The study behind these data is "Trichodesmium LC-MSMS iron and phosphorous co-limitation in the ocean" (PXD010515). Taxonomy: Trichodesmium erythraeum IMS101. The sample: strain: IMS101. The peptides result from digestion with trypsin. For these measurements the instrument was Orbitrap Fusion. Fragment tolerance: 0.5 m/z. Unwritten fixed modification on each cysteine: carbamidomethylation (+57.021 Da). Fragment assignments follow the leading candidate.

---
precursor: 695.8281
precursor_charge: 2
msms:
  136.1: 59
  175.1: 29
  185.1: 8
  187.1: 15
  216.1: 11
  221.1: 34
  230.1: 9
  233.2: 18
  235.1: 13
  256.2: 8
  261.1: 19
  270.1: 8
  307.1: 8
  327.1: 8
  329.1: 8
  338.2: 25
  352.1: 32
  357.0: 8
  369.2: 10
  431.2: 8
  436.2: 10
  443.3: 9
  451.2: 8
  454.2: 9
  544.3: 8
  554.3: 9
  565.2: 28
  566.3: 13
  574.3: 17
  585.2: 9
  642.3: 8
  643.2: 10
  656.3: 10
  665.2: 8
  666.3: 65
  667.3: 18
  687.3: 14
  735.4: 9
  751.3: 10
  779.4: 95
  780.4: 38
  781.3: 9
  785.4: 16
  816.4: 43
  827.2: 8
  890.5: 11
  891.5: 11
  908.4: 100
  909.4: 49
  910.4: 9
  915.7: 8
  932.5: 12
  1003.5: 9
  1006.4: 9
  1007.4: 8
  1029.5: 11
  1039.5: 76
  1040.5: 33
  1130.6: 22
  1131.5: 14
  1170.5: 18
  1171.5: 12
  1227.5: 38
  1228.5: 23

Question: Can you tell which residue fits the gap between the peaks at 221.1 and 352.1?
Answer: A gap of 131.0 fits methionine (M), residue mass 131.0.

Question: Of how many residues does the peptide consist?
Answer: It contains 11 residues.

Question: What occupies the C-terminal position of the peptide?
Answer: R, arginine.

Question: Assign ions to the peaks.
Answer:
908.4 y7
779.4 y6
1039.5 y8
666.3 y5
909.4 y7+i
1227.5 y10
780.4 y6+i
221.1 b2
1040.5 y8+i
352.1 b3
175.1 y1
565.2 y4
338.2 y2
1228.5 y10+i
1170.5 y9
667.3 y5+i
566.3 y4+i
1171.5 y9+i
890.5 y7-H2O
451.2 y3

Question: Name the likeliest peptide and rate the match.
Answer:
- YGMMELTNLYR: 0.99

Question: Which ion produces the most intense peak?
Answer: The m/z 908.4 peak is y7, meaning the last 7 residues (ELTNLYR), charge 1+.